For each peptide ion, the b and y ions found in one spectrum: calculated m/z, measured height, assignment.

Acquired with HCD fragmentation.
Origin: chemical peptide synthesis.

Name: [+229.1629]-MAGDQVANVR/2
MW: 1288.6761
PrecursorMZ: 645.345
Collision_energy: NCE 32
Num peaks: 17
175.119 57 y1
274.187 10 y2
361.211 51 b1
388.230 5 y3
432.248 23 b2
459.267 9 y4
489.269 7 b3
604.296 100 b4
686.394 92 y6
732.355 39 b5
801.421 3 y7
831.423 21 b6
858.443 17 y8
902.460 17 b7
929.480 35 y9
1016.503 21 b8
1115.572 12 b9

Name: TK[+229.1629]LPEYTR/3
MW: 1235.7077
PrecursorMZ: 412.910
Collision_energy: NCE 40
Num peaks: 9
175.119 57 y1
276.167 9 y2
333.166 6 y5++
439.230 35 y3
459.313 100 b2
568.273 40 y4
572.397 4 b3
665.325 50 y5
778.409 2 y6

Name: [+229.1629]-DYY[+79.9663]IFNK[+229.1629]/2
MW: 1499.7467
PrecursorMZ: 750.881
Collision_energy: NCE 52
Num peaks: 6
345.197 100 b1
376.276 10 y1
490.319 5 y2
508.260 34 b2
637.387 2 y3
751.290 8 b3

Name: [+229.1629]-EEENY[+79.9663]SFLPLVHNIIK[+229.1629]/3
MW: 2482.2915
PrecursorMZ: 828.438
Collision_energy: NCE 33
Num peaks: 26
359.213 11 b1
376.276 60 y1
427.276 87 y5++
476.811 15 y6++
488.255 11 b2
489.360 84 y2
581.879 90 y8++
602.444 55 y3
617.298 11 b3
638.421 12 y9++
716.487 100 y4
731.341 12 b4
853.546 71 y5
884.413 11 b12++
941.435 14 b13++
952.614 15 y6
974.371 11 b5
997.977 7 b14++
1054.519 3 b15++
1061.403 21 b6
1065.698 6 y7
1162.751 29 y8
1208.471 43 b7
1321.555 68 b8
1531.692 7 b10
1630.760 9 b11

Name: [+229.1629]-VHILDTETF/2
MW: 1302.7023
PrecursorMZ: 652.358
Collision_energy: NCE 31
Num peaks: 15
166.086 27 y1
267.134 48 y2
329.239 13 b1
346.736 19 b4++
404.250 100 b5++
454.774 48 b6++
466.298 84 b2
519.295 51 b7++
569.819 24 b8++
579.382 85 b3
692.466 65 b4
807.493 80 b5
908.540 21 b6
1037.583 46 b7
1138.631 4 b8

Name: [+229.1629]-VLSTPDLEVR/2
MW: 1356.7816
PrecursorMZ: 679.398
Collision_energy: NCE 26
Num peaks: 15
175.119 19 y1
274.187 81 y2
329.239 37 b1
442.323 20 b2
516.314 100 y4
529.355 8 b3
630.402 18 b4
728.394 8 y6
829.441 7 y7
842.482 93 b6
916.473 21 y8
955.566 8 b7
1029.557 38 y9
1084.609 71 b8
1183.677 14 b9